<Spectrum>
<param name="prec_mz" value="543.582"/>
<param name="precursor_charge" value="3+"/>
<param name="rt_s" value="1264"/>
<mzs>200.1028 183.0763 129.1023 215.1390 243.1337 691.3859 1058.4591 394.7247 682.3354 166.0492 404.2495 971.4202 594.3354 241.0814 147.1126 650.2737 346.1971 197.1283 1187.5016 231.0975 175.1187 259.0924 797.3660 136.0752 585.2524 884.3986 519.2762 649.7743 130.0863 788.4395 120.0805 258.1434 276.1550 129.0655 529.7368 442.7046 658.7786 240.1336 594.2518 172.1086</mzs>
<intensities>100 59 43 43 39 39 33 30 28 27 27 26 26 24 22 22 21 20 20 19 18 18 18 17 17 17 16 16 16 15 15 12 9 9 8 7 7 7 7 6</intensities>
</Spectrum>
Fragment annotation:
147.11  y1 +K
276.16  y2 +E
404.25  y3 +K
519.28  y4 +D
682.34  y5 +Y
797.37  y6 +D
884.40  y7 +S
442.70  y7²⁺
971.42  y8 +S
1058.46  y9 +S
529.74  y9²⁺
1187.50  y10 +E
594.25  y10²⁺
658.78  y11²⁺ +E
200.10  b2 +AQ
129.10  y1-H2O
130.09  y1-NH3
258.14  y2-H2O
585.25  y10-H2O²⁺
649.77  y11-H2O²⁺
183.08  b2-NH3
172.11  a2
215.14  internal IE-CO
231.10  internal EE-CO
241.08  internal EE-H2O
243.13  internal IE
259.09  internal EE
136.08  immonium Y
650.27  y11-H2O²⁺ 13C
Candidates, best first:
- AQIEESSSDYDKEK (confidence 99%)
Bonds covered: 12 of 13
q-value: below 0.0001

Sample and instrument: Proteins were subjected to digestion with trypsin. These spectra were measured on Q Exactive.